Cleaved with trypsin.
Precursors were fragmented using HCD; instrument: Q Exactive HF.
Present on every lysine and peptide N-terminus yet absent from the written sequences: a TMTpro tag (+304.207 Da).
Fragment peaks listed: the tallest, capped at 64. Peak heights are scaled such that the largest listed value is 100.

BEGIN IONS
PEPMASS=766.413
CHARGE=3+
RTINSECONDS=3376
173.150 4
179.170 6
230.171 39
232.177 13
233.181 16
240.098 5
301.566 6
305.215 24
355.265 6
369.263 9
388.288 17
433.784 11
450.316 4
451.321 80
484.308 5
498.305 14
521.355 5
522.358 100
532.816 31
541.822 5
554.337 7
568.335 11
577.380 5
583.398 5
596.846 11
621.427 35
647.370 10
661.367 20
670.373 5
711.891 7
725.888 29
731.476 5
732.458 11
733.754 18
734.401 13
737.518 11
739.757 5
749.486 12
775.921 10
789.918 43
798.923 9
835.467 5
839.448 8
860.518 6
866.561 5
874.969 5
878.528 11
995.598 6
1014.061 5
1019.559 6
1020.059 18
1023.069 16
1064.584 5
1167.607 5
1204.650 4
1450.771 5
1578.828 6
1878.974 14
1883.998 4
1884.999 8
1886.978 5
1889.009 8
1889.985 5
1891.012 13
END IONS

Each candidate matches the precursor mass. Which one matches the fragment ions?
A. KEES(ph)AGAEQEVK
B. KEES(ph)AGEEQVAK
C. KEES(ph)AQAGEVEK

Option B. A count of matched b and y ions gives 8 for A, 12 for B and 8 for C.

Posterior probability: 0.99
Labelled peaks: 522.358 = y2, 451.321 = y1, 789.918 = b9-H3PO4^2, 621.427 = y3, 532.816 = b4-H3PO4^2, 725.888 = b8-H3PO4^2, 305.215 = whole tag, 661.367 = b7-H3PO4^2, 733.754 = prec-H3PO4^3, 498.305 = b3^2, 749.486 = y4, 737.518 = b1, 433.784 = b2^2, 732.458 = y4-NH3, 596.846 = b6-H3PO4^2, 878.528 = y5, 568.335 = b5-H3PO4^2, 369.263 = b1^2, 839.448 = b10-H3PO4^2, 860.518 = y5-H2O, 1578.828 = b9-H3PO4, 995.598 = b3, 1064.584 = y7, 874.969 = b11-H3PO4^2, 731.476 = y4-H2O, 866.561 = b2, 1450.771 = b8-H3PO4, 1204.650 = y9-H3PO4